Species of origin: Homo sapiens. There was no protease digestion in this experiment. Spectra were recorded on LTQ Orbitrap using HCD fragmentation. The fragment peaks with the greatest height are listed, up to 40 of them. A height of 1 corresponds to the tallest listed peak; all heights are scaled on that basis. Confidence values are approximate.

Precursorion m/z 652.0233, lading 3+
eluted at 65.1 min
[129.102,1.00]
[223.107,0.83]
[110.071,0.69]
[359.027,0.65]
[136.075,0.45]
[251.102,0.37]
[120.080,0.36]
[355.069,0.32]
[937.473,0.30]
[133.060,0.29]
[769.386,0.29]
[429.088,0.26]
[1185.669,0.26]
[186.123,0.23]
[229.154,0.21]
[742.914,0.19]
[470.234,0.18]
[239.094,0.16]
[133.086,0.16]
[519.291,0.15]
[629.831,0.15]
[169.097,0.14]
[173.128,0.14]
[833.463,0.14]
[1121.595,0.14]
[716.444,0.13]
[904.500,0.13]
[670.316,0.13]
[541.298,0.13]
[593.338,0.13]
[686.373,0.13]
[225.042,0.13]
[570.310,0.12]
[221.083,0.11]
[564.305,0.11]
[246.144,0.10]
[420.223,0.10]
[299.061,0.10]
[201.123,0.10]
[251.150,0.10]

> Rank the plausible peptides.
{"SYAGKYVPAIAHLIHSLN": "99%"}

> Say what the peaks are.
110.07: immonium H | 133.06: y1 | 136.08: immonium Y | 169.10: int PA | 173.13: int SL-CO | 186.12: int GK | 201.12: int SL | 223.11: a2 | 246.14: y2 | 251.10: b2 | 251.15: int HL | 420.22: int YAGK | 470.23: y4 | 593.34: y11 2+ | 629.83: b12 2+ | 670.32: b6 | 686.37: b13 2+ | 742.91: b14 2+ | 769.39: b7 | 833.46: y7 | 904.50: y8 | 937.47: b9 | 1121.60: b11 | 1185.67: y11

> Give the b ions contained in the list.
b2, b6, b7, b9, b11, b12, b13 and b14.